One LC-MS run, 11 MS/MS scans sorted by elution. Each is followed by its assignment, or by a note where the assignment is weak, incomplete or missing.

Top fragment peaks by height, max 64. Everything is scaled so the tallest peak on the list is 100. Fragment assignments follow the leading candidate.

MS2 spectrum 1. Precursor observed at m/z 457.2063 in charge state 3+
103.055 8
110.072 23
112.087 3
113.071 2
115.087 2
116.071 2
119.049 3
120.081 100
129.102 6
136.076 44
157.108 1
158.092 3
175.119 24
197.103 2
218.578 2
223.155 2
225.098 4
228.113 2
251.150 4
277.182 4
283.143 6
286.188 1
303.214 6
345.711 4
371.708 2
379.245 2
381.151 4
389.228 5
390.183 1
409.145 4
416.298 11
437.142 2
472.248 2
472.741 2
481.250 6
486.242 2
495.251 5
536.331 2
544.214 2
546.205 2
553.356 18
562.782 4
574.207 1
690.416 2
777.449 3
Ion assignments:
175.119 y1
303.214 y2
416.298 y3
553.356 y4
277.182 y4(2+)
690.416 y5
345.711 y5(2+)
777.449 y6
389.228 y6(2+)
157.108 y1-H2O
158.092 y1-NH3
286.188 y2-NH3
536.331 y4-NH3
481.250 y8-H3PO4(2+)
562.782 y9-H3PO4(2+)
283.143 a2
197.103 SH-CO internal
223.155 HL-CO internal
225.098 SH internal
251.150 HL internal
379.245 HLK internal
110.072 H immonium
112.087 R-NH3 immonium
120.081 F immonium
136.076 Y immonium
Sequence: FYS[Phospho]DSHHLKR - 99%
Formula: C58H85N18O19P; Neutral mass: 1368.597 Da

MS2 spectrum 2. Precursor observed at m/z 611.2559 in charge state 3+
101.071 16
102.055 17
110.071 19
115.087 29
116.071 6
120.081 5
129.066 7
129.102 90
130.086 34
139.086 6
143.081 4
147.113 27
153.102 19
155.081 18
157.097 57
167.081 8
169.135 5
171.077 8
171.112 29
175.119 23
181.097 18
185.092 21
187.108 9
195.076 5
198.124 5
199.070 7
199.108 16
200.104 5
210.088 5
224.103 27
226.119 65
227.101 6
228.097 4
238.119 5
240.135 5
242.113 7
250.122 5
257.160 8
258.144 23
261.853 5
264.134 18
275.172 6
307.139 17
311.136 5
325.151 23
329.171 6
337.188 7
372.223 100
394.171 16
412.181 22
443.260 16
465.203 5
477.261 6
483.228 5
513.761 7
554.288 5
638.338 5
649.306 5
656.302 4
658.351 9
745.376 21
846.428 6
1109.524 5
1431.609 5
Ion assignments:
147.113 y1
275.172 y2
372.223 y3
443.260 y4
658.351 y6
745.376 y7
846.428 y8
185.092 b2
242.113 b3
129.102 y1-H2O
130.086 y1-NH3
257.160 y2-H2O
258.144 y2-NH3
554.288 y5-NH3
513.761 y10-H3PO4(2+)
167.081 b2-H2O
224.103 b3-H2O
311.136 b4-H2O
412.181 b5-H3PO4
157.097 a2
155.081 PG internal
171.112 PT-CO internal
181.097 PT-H2O internal
198.124 PQ-CO internal
199.108 PT internal
200.104 QA internal
226.119 PQ internal
101.071 Q immonium
Sequence: SPGST[Phospho]PTT[Phospho]PTSSQAPQK - 45%; alternatively SPGS[Phospho]TPTT[Phospho]PTSSQAPQK - 30%; alternatively SPGSTPT[Phospho]T[Phospho]PTSSQAPQK - 15%; alternatively S[Phospho]PGSTPTT[Phospho]PTSSQAPQK - 5%
Neutral mass: 1830.746 Da

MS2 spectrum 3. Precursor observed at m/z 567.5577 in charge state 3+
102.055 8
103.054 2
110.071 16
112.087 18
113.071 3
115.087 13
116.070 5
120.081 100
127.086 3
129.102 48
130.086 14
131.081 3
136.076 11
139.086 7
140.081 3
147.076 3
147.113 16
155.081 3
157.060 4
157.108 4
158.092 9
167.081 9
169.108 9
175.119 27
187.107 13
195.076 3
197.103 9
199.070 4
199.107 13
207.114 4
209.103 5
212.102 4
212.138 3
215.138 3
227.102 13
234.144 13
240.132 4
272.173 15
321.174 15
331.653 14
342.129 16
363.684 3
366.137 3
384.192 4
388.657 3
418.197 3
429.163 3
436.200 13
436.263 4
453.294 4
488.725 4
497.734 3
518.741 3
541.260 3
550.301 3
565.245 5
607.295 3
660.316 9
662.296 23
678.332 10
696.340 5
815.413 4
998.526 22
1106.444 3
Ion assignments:
147.113 y1
234.144 y2
321.174 y3
436.200 y4
565.245 y5
662.296 y6
331.653 y6(2+)
129.102 y1-H2O
130.086 y1-NH3
418.197 y4-H2O
384.192 b4-H3PO4
131.081 a2
342.129 PED internal
429.163 PEDS internal
102.055 E immonium
112.087 R-NH3 immonium
120.081 F immonium
Sequence: ASS[Phospho]RVSGS[Phospho]FPEDSSK - 30%; alternatively AS[Phospho]SRVSGS[Phospho]FPEDSSK - 30%; alternatively ASSRVS[Phospho]GS[Phospho]FPEDSSK - 15%; alternatively ASS[Phospho]RVS[Phospho]GSFPEDSSK - 10%
Neutral mass: 1699.651 Da

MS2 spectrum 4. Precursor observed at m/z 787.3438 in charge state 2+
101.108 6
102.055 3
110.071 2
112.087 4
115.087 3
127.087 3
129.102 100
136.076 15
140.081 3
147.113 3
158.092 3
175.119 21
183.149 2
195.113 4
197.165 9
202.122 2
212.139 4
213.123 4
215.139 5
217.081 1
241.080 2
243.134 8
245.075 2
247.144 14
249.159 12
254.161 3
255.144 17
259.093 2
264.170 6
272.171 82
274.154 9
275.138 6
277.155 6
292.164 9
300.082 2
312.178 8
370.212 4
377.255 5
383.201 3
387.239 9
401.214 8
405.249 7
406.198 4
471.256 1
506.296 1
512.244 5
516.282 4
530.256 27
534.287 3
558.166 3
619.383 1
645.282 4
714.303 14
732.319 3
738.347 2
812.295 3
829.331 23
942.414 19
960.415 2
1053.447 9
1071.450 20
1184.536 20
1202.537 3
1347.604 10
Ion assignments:
175.119 y1
272.171 y2
401.214 y3
530.256 y4
645.282 y5
292.164 b2
405.249 b3
534.287 b4
158.092 y1-NH3
254.161 y2-H2O
255.144 y2-NH3
383.201 y3-H2O
512.244 y4-H2O
714.303 y6-H3PO4
829.331 y7-H3PO4
942.414 y8-H3PO4
1071.450 y9-H3PO4
1184.536 y10-H3PO4
1347.604 y11-H3PO4
274.154 b2-H2O
275.138 b2-NH3
387.239 b3-H2O
516.282 b4-H2O
101.108 a1
264.170 a2
377.255 a3
506.296 a4
738.347 precursor-H3PO4(2+)
215.139 IE-CO internal
217.081 DE-CO internal
241.080 EE-H2O internal
243.134 IE internal
245.075 DE internal
249.159 YI-CO internal
259.093 EE internal
277.155 YI internal
406.198 YIE internal
102.055 E immonium
112.087 R-NH3 immonium
136.076 Y immonium
Sequence: KYIEIDS[Phospho]DEEPR - 99%
Formula: C64H101N16O28P; Neutral mass: 1572.673 Da

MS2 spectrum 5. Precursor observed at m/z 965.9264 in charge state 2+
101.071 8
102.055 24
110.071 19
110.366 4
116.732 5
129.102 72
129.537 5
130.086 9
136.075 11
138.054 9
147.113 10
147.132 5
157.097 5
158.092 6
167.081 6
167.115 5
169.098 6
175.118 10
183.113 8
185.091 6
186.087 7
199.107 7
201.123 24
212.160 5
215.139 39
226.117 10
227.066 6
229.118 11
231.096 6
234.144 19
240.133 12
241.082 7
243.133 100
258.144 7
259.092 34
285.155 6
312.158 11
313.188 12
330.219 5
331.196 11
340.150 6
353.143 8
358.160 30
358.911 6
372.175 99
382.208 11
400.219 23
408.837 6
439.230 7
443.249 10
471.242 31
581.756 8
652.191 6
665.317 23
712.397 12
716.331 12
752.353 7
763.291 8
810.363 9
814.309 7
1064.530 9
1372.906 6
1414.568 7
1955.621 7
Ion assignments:
147.113 y1
234.144 y2
331.196 y3
243.133 b2
372.175 b3
471.242 b4
129.102 y1-H2O
130.086 y1-NH3
313.188 y3-H2O
400.219 y4-H3PO4
712.397 y7-H3PO4
581.756 y11-H3PO4(2+)
215.139 a2
443.249 a4
157.097 SP-CO internal
167.081 SP-H2O internal
183.113 LS-H2O internal
185.091 SP internal
201.123 LS internal
229.118 EV internal
231.096 EE-CO internal
241.082 EE-H2O internal
259.092 EE internal
340.150 EEV-H2O internal
358.160 EEV internal
102.055 E immonium
Sequence: IEEVLSPEGS[Phospho]PSKS[Phospho]PSK - 95%
Formula: C76H129N19O35P2; Neutral mass: 1929.838 Da

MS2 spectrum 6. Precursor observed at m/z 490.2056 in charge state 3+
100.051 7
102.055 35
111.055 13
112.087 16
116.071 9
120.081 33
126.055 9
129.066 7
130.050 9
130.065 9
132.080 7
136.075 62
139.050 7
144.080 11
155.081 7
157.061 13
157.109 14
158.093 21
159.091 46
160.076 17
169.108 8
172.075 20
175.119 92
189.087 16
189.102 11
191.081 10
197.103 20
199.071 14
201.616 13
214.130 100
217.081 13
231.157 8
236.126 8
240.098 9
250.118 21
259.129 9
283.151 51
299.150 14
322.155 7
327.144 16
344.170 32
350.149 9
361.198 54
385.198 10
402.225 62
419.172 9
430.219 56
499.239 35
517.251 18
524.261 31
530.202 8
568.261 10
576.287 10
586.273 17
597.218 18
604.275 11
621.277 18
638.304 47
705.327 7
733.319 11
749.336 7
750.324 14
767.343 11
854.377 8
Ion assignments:
175.119 y1
361.198 y2
524.261 y3
638.304 y4
767.343 y5
854.377 y6
214.130 b2
157.109 y1-H2O
158.093 y1-NH3
344.170 y2-NH3
621.277 y4-NH3
749.336 y5-H2O
750.324 y5-NH3
197.103 b2-NH3
283.151 b3-H3PO4
430.219 b4-H3PO4
517.251 b5-H3PO4
597.218 b5-H2O
259.129 b5-H3PO4(2+)
733.319 b7-H3PO4
189.087 SE-CO internal
199.071 SE-H2O internal
217.081 SE internal
322.155 YW-CO internal
350.149 YW internal
102.055 E immonium
112.087 R-NH3 immonium
120.081 F immonium
136.075 Y immonium
159.091 W immonium
Sequence: RGS[Phospho]FSSENYWR - 99%
Formula: C61H86N19O22P; Neutral mass: 1467.595 Da

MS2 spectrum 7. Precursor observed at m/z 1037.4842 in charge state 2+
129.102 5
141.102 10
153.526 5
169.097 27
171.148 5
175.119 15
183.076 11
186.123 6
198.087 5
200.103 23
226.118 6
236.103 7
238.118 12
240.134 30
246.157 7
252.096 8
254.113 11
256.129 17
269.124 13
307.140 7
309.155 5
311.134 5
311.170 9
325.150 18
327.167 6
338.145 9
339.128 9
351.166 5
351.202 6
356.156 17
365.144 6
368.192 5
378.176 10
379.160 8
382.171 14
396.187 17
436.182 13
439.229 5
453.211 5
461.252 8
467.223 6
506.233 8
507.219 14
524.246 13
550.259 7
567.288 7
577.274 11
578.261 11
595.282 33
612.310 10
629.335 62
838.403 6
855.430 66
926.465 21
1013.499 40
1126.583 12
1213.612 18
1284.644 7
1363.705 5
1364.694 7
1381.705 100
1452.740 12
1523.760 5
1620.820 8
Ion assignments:
175.119 y1
246.157 y2
629.335 y6
855.430 y8
926.465 y9
1013.499 y10
1126.583 y11
1213.612 y12
1284.644 y13
1381.705 y14
1452.740 y15
1620.820 y17
200.103 b2
612.310 y6-NH3
838.403 y8-NH3
1363.705 y14-H2O
183.076 b2-NH3
269.124 b3-H2O
356.156 b4-H3PO4
453.211 b5-H3PO4
524.246 b6-H3PO4
595.282 b7-H3PO4
141.102 PA-CO internal
169.097 PA internal
238.118 PAS-H2O internal
240.134 PAA internal
256.129 PAS internal
311.170 AAPA internal
327.167 APAS internal
Sequence: AQSS[Phospho]PAAPASLSAPEPASQAR - 55%; alternatively AQS[Phospho]SPAAPASLSAPEPASQAR - 40%
Neutral mass: 2072.954 Da

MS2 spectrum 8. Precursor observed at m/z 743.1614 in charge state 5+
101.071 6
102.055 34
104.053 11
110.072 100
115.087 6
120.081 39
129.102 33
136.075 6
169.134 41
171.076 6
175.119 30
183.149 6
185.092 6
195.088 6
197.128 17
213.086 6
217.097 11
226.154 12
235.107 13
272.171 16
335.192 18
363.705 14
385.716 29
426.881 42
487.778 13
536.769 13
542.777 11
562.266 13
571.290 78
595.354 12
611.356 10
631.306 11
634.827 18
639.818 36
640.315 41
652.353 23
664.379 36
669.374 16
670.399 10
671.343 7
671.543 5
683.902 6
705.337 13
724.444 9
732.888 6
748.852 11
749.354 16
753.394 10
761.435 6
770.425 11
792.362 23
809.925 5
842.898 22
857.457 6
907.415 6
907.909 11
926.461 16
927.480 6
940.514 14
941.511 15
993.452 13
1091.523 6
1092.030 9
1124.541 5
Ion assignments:
175.119 y1
272.171 y2
669.374 y6
335.192 y6(2+)
770.425 y7
385.716 y7(2+)
542.777 y10(2+)
571.290 y11(2+)
639.818 y12(2+)
426.881 y12(3+)
705.337 y13(2+)
748.852 y14(2+)
792.362 y15(2+)
842.898 y16(2+)
562.266 y16(3+)
907.415 y17(2+)
993.452 y19(2+)
1091.523 y21(2+)
857.457 b7
652.353 y6-NH3
753.394 y7-NH3
1124.541 y11-NH3
631.306 y12-NH3(2+)
926.461 b8-H3PO4
235.107 a2
169.134 PV-CO internal
185.092 PS internal
195.088 HG internal
197.128 PV internal
213.086 DP internal
595.354 PLLRD internal
102.055 E immonium
104.053 M immonium
110.072 H immonium
120.081 F immonium
640.315 y12(2+)+i
749.354 y14(2+)+i
907.909 y17(2+)+i
1092.030 y21(2+)+i
Sequence: FDPLLRDS[Phospho]PGRPVPVATETSSMHGANETPSGRPR - 90%
Formula: C154H248N49O54PS; Neutral mass: 3710.771 Da

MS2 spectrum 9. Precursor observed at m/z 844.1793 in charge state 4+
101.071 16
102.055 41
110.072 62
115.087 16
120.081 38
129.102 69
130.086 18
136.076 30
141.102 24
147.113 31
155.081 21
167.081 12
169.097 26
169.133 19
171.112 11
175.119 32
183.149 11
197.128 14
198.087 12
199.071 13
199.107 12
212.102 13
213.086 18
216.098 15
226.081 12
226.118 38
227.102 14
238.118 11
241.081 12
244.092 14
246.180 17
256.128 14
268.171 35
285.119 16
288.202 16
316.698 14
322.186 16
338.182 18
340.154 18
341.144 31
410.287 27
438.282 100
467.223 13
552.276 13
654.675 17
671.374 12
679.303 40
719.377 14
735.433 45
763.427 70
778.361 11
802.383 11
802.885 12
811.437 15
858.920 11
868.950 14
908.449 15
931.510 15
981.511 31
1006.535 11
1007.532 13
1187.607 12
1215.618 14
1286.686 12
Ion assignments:
147.113 y1
246.180 y2
1187.607 y10
719.377 y12(2+)
811.437 y14(2+)
868.950 y15(2+)
981.511 y17(2+)
654.675 y17(3+)
438.282 b4
268.171 b5(2+)
316.698 b6(2+)
763.427 b7
931.510 b9
129.102 y1-H2O
130.086 y1-NH3
1215.618 b12-H3PO4
410.287 a4
735.433 a7
238.118 PAS-H2O internal
256.128 PAS internal
322.186 LAH internal
341.144 PQD internal
101.071 Q immonium
102.055 E immonium
110.072 H immonium
Sequence: RAPLPPMPAS[Phospho]QSVPQDLAHIQERPASC[Carbamidomethyl]IVK - 50%; alternatively RAPLPPMPASQS[Phospho]VPQDLAHIQERPASC[Carbamidomethyl]IVK - 40%
Neutral mass: 3372.688 Da

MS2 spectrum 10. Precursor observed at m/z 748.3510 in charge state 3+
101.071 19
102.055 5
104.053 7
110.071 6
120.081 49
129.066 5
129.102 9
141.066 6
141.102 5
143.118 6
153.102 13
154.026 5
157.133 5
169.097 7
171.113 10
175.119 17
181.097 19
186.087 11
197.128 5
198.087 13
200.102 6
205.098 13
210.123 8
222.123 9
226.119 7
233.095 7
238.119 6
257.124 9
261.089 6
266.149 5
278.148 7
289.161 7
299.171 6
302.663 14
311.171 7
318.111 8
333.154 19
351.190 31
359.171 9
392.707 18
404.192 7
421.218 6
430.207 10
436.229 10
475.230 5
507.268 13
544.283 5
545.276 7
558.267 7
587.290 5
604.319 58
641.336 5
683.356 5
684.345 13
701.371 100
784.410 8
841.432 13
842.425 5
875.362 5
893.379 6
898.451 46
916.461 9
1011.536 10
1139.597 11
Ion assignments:
175.119 y1
289.161 y2
436.229 y3
507.268 y4
604.319 y5
302.663 y5(2+)
701.371 y6
351.190 y6(2+)
205.098 b2
333.154 b3
404.192 b4
475.230 b5
893.379 b9
587.290 y5-NH3
684.345 y6-NH3
784.410 y7-H3PO4
392.707 y7-H3PO4(2+)
841.432 y8-H3PO4
421.218 y8-H3PO4(2+)
898.451 y9-H3PO4
1011.536 y10-H3PO4
1139.597 y12-H3PO4
558.267 b6-H2O
875.362 b9-H2O
129.066 GA internal
141.102 PA-CO internal
143.118 GI-CO internal
169.097 PA internal
171.113 GI internal
186.087 GQ internal
200.102 QA internal
233.095 TM internal
257.124 GQA internal
261.089 ME internal
266.149 PPA internal
299.171 GIGA internal
318.111 MEG internal
430.207 PAFN internal
101.071 Q immonium
102.055 E immonium
104.053 M immonium
120.081 F immonium
Sequence: FGQAATMEGIGAIGGT[Phospho]PPAFNR - 99%
Formula: C95H148N27O32PS; Neutral mass: 2242.031 Da

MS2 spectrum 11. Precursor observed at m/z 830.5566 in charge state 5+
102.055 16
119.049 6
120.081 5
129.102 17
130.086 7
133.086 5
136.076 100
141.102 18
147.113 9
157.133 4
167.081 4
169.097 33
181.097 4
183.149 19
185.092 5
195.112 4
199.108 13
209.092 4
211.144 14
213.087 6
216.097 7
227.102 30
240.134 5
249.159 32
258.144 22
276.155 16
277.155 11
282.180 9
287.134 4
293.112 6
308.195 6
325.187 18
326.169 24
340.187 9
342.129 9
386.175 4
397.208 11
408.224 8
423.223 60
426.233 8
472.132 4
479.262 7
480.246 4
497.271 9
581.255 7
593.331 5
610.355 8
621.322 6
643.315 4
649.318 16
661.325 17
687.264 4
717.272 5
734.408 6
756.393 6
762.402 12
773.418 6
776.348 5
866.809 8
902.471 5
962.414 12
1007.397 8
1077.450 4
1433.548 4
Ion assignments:
147.113 y1
276.155 y2
661.325 y6
776.348 y7
962.414 y9
1077.450 y10
277.155 b2
773.418 b7
129.102 y1-H2O
130.086 y1-NH3
258.144 y2-H2O
643.315 y6-H2O
1433.548 y14-H3PO4
717.272 y14-H3PO4(2+)
756.393 b7-NH3
249.159 a2
282.180 LPA internal
287.134 NTA internal
308.195 PPL internal
325.187 PLN internal
326.169 PLD internal
340.187 PEL internal
342.129 DPE internal
386.175 DGRG internal
397.208 PALD internal
423.223 PPLD internal
426.233 PLNT internal
497.271 PLNTA internal
610.355 PLNTAL internal
649.318 PPLDPE internal
102.055 E immonium
136.076 Y immonium
Sequence: YLPLNTALY[Phospho]EPPLDPELPALDSDGDS[Phospho]DDGEDGRGDEK - 45%; alternatively YLPLNTALYEPPLDPELPALDS[Phospho]DGDS[Phospho]DDGEDGRGDEK - 40%
Neutral mass: 4147.747 Da

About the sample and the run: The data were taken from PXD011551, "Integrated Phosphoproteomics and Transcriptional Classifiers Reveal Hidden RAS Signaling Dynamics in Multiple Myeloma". Species sampled: Homo sapiens. Phosphoproteomics of human multiple myeloma cell lines to study RAS-related signaling. Here two lines, MM.1S and AMO-1, are profiled in three biological replicates each, label-free. Cells lysed in guanidine HCl, trypsin digested, desalted on C18, phosphopeptides enriched by Fe3+-IMAC; nanoLC 3.5 h gradient on C18, Q Exactive Plus, data-dependent HCD, label-free. Digest: trypsin. Acquisition details: instrument Q Exactive Plus, fragmentation HCD.